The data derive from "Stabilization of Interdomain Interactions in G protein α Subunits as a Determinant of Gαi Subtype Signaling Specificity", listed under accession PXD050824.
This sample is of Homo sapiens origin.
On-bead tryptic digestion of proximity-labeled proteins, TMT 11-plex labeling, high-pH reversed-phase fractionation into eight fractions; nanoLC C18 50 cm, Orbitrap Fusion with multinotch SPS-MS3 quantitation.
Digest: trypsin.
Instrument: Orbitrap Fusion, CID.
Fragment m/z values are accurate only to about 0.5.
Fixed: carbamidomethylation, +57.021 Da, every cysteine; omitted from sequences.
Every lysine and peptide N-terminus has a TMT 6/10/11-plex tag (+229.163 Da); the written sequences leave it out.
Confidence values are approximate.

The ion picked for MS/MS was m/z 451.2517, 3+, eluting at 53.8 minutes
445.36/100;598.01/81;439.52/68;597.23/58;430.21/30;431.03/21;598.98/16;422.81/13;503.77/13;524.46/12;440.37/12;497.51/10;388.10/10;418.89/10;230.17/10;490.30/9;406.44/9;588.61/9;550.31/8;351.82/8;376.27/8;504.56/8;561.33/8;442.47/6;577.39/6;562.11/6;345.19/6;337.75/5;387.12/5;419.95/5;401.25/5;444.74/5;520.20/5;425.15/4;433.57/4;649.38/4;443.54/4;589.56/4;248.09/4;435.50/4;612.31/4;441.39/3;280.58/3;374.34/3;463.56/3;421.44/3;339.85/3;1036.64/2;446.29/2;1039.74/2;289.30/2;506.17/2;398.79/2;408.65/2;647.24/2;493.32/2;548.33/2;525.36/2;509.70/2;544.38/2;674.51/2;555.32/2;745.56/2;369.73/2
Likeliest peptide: VCQGTSNK (prob. 90%)
Modified residues: only the fixed ones
Chemical formula: C50[13C]8H100N14[15N]2O18S
Calculated mass: 1350.7331 Da
Explained intensity: 23%
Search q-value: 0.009
Protein: Epidermal growth factor receptor (EGFR, P00533)
Protein's organism: Homo sapiens
Residues the ladder does not order: V1-G4
Peaks accounted for: y1 = 376.27; y2 = 490.30; y3 = 577.39; y4++ = 339.85; b4++ = 337.75; b5++ = 388.10; b6-H2O++ = 422.81; precursor-H2O+++ = 445.36